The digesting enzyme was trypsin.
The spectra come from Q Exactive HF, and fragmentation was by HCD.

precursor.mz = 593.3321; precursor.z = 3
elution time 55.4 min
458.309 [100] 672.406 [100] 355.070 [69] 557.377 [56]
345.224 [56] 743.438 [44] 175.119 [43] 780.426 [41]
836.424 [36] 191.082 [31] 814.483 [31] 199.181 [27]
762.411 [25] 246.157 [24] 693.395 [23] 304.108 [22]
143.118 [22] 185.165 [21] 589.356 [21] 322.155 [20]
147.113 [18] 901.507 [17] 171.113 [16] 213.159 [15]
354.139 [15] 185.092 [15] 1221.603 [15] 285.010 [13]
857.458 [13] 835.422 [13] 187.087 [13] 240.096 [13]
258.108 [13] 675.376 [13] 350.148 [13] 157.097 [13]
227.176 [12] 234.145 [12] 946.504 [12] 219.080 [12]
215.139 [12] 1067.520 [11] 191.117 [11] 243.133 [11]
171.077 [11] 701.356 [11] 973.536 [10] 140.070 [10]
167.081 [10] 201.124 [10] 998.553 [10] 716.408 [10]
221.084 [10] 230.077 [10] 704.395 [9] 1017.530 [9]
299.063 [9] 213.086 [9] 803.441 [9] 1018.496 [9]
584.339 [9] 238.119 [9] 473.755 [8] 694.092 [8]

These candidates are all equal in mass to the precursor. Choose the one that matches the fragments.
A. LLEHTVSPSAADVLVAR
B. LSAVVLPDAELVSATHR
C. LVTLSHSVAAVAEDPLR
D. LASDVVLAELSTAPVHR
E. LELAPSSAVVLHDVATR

A, peptide LLEHTVSPSAADVLVAR. b and y ions matched: 14 for A, 3 for B, 2 for C, 1 for D and 4 for E.

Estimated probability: 0.99
Fragment ions: 175.119: y1, 246.157: y2, 345.224: y3, 458.309: y4, 557.377: y5, 672.406: y6, 743.438: y7, 814.483: y8, 901.507: y9, 998.553: y10, 227.176: b2, 693.395: b6, 780.426: b7, 1221.603: b12, 675.376: b6-H2O, 762.411: b7-H2O, 946.504: b9-H2O, 473.755: b9-H2O++, 1017.530: b10-H2O, 199.181: a2, 143.118: internal VA-CO, 157.097: internal SP-CO, 167.081: internal SP-H2O, 171.113: internal VA, 185.092: internal SP, 185.165: internal VL-CO, 201.124: internal TV, 213.159: internal VL, 215.139: internal LE-CO, 243.133: internal LE, 258.108: internal AAD